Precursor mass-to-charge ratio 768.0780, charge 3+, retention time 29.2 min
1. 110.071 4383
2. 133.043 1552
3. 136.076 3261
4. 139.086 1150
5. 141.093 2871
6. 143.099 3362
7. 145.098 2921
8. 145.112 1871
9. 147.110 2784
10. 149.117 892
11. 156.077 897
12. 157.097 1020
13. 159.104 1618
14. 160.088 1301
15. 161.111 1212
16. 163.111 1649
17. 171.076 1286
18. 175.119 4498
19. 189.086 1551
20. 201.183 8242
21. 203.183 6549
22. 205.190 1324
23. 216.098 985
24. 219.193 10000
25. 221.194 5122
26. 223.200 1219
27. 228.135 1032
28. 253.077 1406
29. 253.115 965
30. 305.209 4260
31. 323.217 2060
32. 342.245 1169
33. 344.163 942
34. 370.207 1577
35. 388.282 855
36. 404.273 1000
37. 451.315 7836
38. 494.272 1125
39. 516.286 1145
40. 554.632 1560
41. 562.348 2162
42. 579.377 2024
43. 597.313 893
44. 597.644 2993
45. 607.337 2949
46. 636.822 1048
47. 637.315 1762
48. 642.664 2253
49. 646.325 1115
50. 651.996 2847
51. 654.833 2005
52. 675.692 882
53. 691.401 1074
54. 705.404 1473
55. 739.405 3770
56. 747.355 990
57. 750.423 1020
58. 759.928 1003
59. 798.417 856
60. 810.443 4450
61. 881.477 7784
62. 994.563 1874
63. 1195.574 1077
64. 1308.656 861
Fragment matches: y1 (451.315), y5 (881.477), y4 (810.443), y3 (739.405), y2-NH3 (562.348), y2 (579.377), b9++ (654.833), y6 (994.563), y3++ (370.207), imm C(cam) (133.043), b2 (189.086), b2-H2O (171.076), b9-NH3++ (646.325), b8 (1195.574), b9 (1308.656)
Candidate: STEDDK[iTRAQ8plex]TNLIAAC[Carbamidomethyl]QK[iTRAQ8plex]
Match confidence: 99%
Competing matches: none
Modified residues: an iTRAQ 8-plex tag on K6, carbamidomethylation on C13 and an iTRAQ 8-plex tag on K15
Theoretical neutral mass: 2301.2096 Da
Precursor mass error: +1.1 ppm
Matched intensity: 27%
Bonds covered: 8 of 14
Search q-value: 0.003
Protein's organism: Penaeus vannamei
Neutral mass: 2301.212 Da
Residues the ladder does not order: S1-T2, E3-N8

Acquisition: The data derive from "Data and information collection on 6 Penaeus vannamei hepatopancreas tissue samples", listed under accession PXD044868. The sample was sourced from Penaeus vannamei. Sample details: material: hepatopancreas; treatment: white spot syndrome virus infection; time: 12 h post infection. The sample was digested using trypsin. Spectrometer: Q Exactive HF.